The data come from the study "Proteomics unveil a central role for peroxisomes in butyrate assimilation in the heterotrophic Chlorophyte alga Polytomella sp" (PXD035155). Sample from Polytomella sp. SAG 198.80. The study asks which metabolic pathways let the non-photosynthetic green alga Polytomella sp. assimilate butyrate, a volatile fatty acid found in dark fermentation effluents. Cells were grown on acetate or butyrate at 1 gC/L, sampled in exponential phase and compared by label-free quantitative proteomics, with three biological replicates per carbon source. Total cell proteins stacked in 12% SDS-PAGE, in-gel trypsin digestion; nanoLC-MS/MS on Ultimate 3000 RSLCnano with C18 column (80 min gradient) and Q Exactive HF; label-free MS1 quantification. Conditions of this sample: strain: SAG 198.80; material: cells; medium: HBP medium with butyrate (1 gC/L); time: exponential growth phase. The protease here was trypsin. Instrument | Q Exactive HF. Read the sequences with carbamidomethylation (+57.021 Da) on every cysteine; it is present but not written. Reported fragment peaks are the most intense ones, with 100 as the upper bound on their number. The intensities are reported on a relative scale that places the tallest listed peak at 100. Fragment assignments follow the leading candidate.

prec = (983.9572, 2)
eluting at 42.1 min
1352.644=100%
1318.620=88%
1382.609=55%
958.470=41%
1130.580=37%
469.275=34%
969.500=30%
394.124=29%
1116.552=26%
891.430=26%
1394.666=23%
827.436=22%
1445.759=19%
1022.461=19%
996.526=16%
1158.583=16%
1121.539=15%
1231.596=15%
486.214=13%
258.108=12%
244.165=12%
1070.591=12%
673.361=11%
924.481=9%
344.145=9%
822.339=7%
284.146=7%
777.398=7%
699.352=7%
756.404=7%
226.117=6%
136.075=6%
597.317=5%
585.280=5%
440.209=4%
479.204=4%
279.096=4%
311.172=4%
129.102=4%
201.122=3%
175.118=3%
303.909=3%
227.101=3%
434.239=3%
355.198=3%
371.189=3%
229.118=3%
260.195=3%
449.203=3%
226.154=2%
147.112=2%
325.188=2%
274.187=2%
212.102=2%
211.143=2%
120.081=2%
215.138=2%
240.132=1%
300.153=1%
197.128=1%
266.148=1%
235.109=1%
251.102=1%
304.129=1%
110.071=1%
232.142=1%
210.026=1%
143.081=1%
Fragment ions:
147.112	y1 +K
244.165	y2 +P
469.275	y4 +PQ
673.361	y6 +GF
891.430	y8 +AM[Oxidation]
1022.461	y9 +M
1121.539	y10 +V
1382.609	y12 +CT
143.081	b2 +AA
258.108	b3 +D
371.189	b4 +L
486.214	b5 +D
585.280	b6 +V
129.102	y1-H2O
226.154	y2-H2O
355.198	y3-NH3
827.436	y8-CH4SO
958.470	y9-CH4SO
1158.583	y11-CH4SO
1318.620	y12-CH4SO
300.153	int ADL
344.145	int DLD
120.081	imm. F
Potential peptides:
* AADLDVCTVMAM[Oxidation]GFPQPK 0.98
Calculated monoisotopic mass: 1965.8998 Da
Error: +0.0 ppm
Matched intensity: 48%
Backbone bonds with an ion: 12 of 17
Protein: 3-hydroxyacyl-CoA dehydrogenase (PPAR00522_LOCUS4198, A0A7S0UTE4)
Location: 659-676
Neutral mass: 1965.900 Da